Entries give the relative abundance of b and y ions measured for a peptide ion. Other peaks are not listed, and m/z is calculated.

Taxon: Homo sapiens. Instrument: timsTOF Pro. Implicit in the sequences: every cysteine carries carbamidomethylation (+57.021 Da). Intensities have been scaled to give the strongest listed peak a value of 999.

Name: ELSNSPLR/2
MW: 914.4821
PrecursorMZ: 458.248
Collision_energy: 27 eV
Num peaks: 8
243.134 270 b2
288.203 464 y2
330.166 147 b3
385.256 644 y3
472.288 431 y4
586.331 251 y5
673.363 999 y6
786.447 156 y7

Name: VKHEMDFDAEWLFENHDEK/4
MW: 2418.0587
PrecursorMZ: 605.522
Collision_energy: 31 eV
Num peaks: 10
276.155 503 y2
444.208 999 b7++
459.701 641 y7++
528.241 138 y4
537.240 448 b9++
601.761 579 b10++
609.283 427 y9++
740.340 400 b6
771.327 262 y6
918.395 847 y7

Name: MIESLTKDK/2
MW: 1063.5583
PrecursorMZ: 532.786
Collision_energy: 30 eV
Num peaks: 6
390.235 714 y3
491.282 532 y4
604.366 843 y5
691.398 661 y6
820.441 999 y7
933.525 597 y8

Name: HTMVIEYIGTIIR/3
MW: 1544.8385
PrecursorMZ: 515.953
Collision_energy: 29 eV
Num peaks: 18
239.114 116 b2
288.203 37 y2
336.724 77 y6++
356.178 65 b6++
370.154 66 b3
401.287 124 y3
469.223 217 b4
502.335 106 y4
559.356 999 y5
582.307 268 b5
672.440 212 y6
686.371 54 b12++
711.349 425 b6
835.504 112 y7
874.413 72 b7
964.546 49 y8
1044.518 36 b9
1077.630 16 y9

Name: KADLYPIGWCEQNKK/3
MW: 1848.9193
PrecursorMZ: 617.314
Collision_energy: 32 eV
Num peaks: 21
275.208 416 y2
389.251 468 y3
403.695 935 y6++
428.250 410 b4
496.735 480 y7++
517.309 570 y4
522.779 295 b9++
525.245 577 y8++
591.314 659 b5
646.352 500 y5
688.366 448 b6
711.845 275 y11++
731.345 230 b12++
801.451 468 b7
806.383 999 y6
825.901 320 y13++
858.472 647 b8
861.419 391 y14++
992.462 416 y7
1049.483 512 y8
1259.620 128 y10

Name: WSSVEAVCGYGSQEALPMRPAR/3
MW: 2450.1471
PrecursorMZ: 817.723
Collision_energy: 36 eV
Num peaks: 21
343.209 419 y3
364.205 672 y6++
420.747 660 y7++
456.266 620 y8++
589.262 500 b5
628.332 643 y11++
656.843 637 y12++
660.299 390 b6
727.403 350 y6
738.375 574 y13++
759.367 408 b7
766.886 339 y14++
846.901 999 y15++
896.435 528 y16++
919.398 172 b8
931.954 746 y17++
996.475 373 y18++
1046.009 321 y19++
1089.525 379 y20++
1133.041 385 y21++
1139.483 224 b10

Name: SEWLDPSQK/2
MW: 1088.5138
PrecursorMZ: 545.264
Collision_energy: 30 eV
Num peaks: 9
217.082 386 b2
275.171 772 y2
362.203 453 y3
403.161 210 b3
459.256 999 y4
574.283 369 y5
631.272 344 b5
687.367 672 y6
873.446 756 y7

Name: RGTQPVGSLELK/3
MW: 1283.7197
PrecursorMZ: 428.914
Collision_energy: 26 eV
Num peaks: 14
214.130 228 b2
260.197 220 y2
315.178 656 b3
389.239 949 y3
421.753 81 y8++
443.236 999 b4
502.324 413 y4
540.289 158 b5
589.356 289 y5
639.357 158 b6
646.377 748 y6
745.445 185 y7
842.498 285 y8
1025.537 312 b10